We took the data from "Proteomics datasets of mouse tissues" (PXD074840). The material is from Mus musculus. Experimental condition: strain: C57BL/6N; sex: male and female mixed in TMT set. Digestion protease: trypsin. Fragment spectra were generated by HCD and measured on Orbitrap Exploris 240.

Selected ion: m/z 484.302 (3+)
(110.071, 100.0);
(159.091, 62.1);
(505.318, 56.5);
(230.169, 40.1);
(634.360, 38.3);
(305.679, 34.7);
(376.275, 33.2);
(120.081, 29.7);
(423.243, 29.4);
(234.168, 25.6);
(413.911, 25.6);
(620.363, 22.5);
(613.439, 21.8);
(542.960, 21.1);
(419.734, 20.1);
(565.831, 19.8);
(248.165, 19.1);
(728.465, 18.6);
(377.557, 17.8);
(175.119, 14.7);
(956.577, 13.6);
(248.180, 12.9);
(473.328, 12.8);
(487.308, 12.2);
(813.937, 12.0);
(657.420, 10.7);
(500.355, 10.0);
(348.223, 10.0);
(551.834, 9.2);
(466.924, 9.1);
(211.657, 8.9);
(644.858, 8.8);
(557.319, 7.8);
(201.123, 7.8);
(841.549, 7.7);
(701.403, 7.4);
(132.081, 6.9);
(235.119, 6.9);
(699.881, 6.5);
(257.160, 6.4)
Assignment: HK[+229.1629]DIDILIVR, 99%
Modifications: a TMT 6/10/11-plex tag on K2 | Chemical formula: C63[13C]4H116N17[15N]O17 | Theoretical neutral mass: 1449.8870 Da | Matched intensity: 39% | Bond coverage: 7 of 9 | Protein match: Isocitrate dehydrogenase [NAD] subunit gamma 1, mitochondrial (Idh3g, P70404) | Residues: 158-167
What each peak is:
y1 175.119
y4 500.355
y5 613.439
y6 728.465
y7 841.549
y8 956.577
y9 2+ 657.420
b2 2+ 248.165
b3 2+ 305.679
b5 2+ 419.734
y2-NH3 257.160
int. K[+229.1629]DID 701.403
imm(H) 110.071
whole tag 230.169